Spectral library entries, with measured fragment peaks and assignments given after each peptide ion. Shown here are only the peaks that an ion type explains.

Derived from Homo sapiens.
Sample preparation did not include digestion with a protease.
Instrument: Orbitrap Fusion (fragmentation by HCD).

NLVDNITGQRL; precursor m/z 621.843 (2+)
BEGIN PEAKS
  86.0963 / 37 imm. L/I
  101.0708 / 4 imm. Q
  132.1018 / 4 y1
  200.1395 / 93 a2
  215.1026 / 4 int VD
  228.1343 / 48 b2
  230.0773 / 7 int DN
  271.1768 / 5 y2-NH3
  272.1604 / 5 int ITG
  288.2033 / 7 y2
  310.1761 / 5 b3-NH3
  327.2030 / 25 b3
  329.1462 / 6 int VDN
  414.2348 / 4 a4
  442.2302 / 4 b4
  473.2831 / 19 y4
  508.2801 / 6 y9 2+
  556.2975 / 13 b10 2+
  574.3313 / 66 y5
  612.8391 / 9 p-H2O 2+
  613.3328 / 14 p-NH3 2+
  652.3317 / 6 b6-NH3
  669.3569 / 10 b6
  687.4128 / 16 y6
  770.4048 / 4 b7
  801.4575 / 38 y7
  899.4603 / 8 y8-NH3
  916.4842 / 100 y8
  998.5266 / 5 y9-NH3
  1015.5527 / 89 y9
END PEAKS
Confidence: 0.99

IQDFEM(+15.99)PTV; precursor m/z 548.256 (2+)
BEGIN PEAKS
  84.0447 / 6 imm. E-H2O
  86.0968 / 100 imm. L/I
  118.0868 / 6 y1
  120.0814 / 18 imm. F
  171.1139 / 15 int PT-CO
  181.0984 / 6 int PT-H2O
  199.1091 / 16 int PT
  201.1249 / 5 y2-H2O
  216.0992 / 11 int QD-CO
  219.1355 / 9 y2
  225.1250 / 4 b2-NH3
  242.1516 / 18 b2
  244.0943 / 5 int QD
  277.0872 / 9 int EM(+15.99)
  298.1784 / 6 y3-H2O
  316.1890 / 46 y3
  357.1797 / 10 b3
  392.1487 / 9 int DFE
  424.1574 / 5 int FEM(+15.99)
  463.2254 / 10 y4
  539.1844 / 8 int DFEM(+15.99)
  539.2545 / 28 p-H2O 2+
  633.2928 / 10 b5
  780.3289 / 39 b6
  836.3558 / 5 y7-H2O
  978.4327 / 5 b8
END PEAKS
Confidence: 0.99